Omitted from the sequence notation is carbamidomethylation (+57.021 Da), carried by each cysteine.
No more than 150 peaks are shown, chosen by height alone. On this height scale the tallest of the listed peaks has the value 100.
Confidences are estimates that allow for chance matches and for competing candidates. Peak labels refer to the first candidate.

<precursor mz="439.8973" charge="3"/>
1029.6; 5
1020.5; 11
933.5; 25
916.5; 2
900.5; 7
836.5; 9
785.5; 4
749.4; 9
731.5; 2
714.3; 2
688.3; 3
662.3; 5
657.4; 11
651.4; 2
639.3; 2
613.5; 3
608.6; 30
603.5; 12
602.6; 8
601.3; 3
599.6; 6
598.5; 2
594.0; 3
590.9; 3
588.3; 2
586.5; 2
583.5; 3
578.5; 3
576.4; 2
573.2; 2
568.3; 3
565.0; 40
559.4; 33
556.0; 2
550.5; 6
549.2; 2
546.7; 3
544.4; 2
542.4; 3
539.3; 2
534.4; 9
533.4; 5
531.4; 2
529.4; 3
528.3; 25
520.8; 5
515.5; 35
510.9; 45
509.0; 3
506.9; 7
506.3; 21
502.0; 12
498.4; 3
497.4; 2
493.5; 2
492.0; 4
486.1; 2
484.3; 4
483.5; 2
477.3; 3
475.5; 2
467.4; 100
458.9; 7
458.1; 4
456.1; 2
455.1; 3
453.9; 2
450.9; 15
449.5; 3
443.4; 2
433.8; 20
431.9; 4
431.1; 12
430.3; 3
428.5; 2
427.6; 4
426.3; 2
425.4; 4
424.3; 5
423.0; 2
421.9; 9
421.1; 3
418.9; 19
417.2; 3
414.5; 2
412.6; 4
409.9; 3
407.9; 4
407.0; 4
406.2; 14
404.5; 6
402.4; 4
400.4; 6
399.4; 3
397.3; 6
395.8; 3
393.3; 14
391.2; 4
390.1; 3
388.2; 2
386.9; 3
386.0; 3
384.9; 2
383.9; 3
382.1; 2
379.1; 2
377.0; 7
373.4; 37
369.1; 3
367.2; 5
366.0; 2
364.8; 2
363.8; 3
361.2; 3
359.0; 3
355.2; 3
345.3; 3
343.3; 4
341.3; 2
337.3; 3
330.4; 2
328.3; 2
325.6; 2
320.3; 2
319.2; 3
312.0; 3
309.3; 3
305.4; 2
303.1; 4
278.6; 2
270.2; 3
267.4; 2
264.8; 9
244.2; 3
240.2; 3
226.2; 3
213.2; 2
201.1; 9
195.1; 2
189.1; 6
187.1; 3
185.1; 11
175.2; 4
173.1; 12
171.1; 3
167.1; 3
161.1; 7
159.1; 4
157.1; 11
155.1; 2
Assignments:
175.2 y1 +R
319.2 y3 +GS
406.2 y4 +S
534.4 y5 +K
662.3 y6 +Q
749.4 y7 +S
836.5 y8 +S
418.9 y8++
933.5 y9 +P
467.4 y9++
1020.5 y10 +S
510.9 y10++
559.4 y11++ +P
373.4 y11+++
201.1 b2 +LS
157.1 y1-H2O
502.0 y10-H2O++
173.1 a2
407.0 y4 iso1
Proposed peptides:
1. LSPSPSSQKSGSR - near certain, 99%
Formula: C53H92N18O21 | Backbone bonds with an ion: 10 of 12 | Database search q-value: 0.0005 | Order taken from the database: L1-S2, G11-S12

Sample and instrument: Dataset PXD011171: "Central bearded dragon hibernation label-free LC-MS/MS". Source species: Pogona vitticeps. Digestion enzyme: trypsin. Spectrometer: Orbitrap Fusion Lumos. MS2 resolution: low (0.5 m/z tolerance).